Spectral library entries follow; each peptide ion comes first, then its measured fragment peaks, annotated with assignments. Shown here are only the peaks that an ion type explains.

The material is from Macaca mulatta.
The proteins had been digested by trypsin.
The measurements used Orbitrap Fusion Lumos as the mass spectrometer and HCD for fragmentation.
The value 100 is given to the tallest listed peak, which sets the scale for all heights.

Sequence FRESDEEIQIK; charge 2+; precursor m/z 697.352
129.102/31% y(1)-H2O
130.086/16% y(1)-NH3
147.112/43% y(1)
242.149/10% internal IQ
260.197/31% y(2)
287.151/9% b(2)-NH3
371.230/15% y(3)-NH3
388.257/9% y(3)
447.187/11% b(7)++
501.339/9% y(4)
503.728/10% b(8)++
567.759/9% b(9)++
635.279/20% b(5)
688.843/13% prec-NH3++
764.324/14% b(6)
893.365/100% b(7)
978.454/15% a(8)
1006.450/64% b(8)
1090.526/10% y(9)
1106.515/16% a(9)
1134.508/94% b(9)
1219.599/24% a(10)
1247.593/28% b(10)
How sure: 0.99

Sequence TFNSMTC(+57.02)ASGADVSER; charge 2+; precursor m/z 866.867
175.119/14% y(1)
202.082/9% internal NS
221.129/54% a(2)
249.123/30% b(2)
391.193/23% y(3)
432.189/12% b(4)-H2O
450.194/11% b(4)
490.265/31% y(4)
605.287/10% y(5)
733.346/31% y(7)
820.383/47% y(8)
891.420/43% y(9)
1051.448/48% y(10)
1152.498/100% y(11)
1283.538/24% y(12)
1370.575/22% y(13)
1484.623/25% y(14)
How sure: 0.99

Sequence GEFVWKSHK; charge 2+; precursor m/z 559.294
110.071/47% imm(H)
120.081/86% imm(F)
129.102/91% y(1)-H2O
147.112/48% y(1)
187.072/36% b(2)
334.140/58% b(3)
371.204/23% y(3)
466.260/33% y(7)++
667.369/23% y(5)-H2O
685.381/100% y(5)
784.448/50% y(6)
How sure: 0.99

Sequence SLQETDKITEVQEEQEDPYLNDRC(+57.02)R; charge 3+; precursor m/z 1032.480
173.128/29% a(2)
201.123/9% b(2)
246.129/12% y(3)++
258.108/10% internal QE
329.182/8% b(3)
335.151/3% y(2)
458.226/4% b(4)
491.251/10% y(3)
538.751/5% y(8)-NH3++
547.265/100% y(8)++
816.381/3% y(6)-NH3
915.481/8% b(8)
965.770/5% y(23)+++
975.931/5% y(15)++
1026.809/6% prec-NH3+++
1040.458/4% y(16)++
1075.513/10% y(8)-H2O
1076.498/11% y(8)-NH3
1090.977/19% y(17)++
1093.521/33% y(8)
1147.525/16% y(18)++
1211.567/11% y(19)++
1212.068/19% y(19)++ isotope
1269.079/8% y(20)++
1311.098/3% y(21)-NH3++
1319.605/12% y(21)++
1375.626/6% y(22)-NH3++
1384.126/8% y(22)++
1384.626/18% y(22)++ isotope
1439.639/5% y(23)-NH3++
How sure: 0.99

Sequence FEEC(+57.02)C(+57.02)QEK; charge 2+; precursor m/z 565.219
120.081/84% imm(F)
129.102/11% y(1)-H2O
130.086/3% y(1)-NH3
147.113/8% y(1)
249.124/78% a(2)
258.143/4% y(2)-H2O
276.156/6% y(2)
277.119/43% b(2)
289.098/4% internal C(+57.02)Q
362.641/3% y(5)++
386.206/3% y(3)-H2O
387.188/5% y(3)-NH3
404.215/5% y(3)
406.162/6% b(3)
418.140/4% internal C(+57.02)QE
449.130/4% internal C(+57.02)C(+57.02)Q
547.214/5% y(4)-NH3
556.220/3% prec-H2O++
578.168/4% internal EC(+57.02)C(+57.02)Q
724.277/32% y(5)
835.306/16% y(6)-H2O
853.318/100% y(6)
964.349/14% y(7)-H2O
982.358/35% y(7)
How sure: 0.99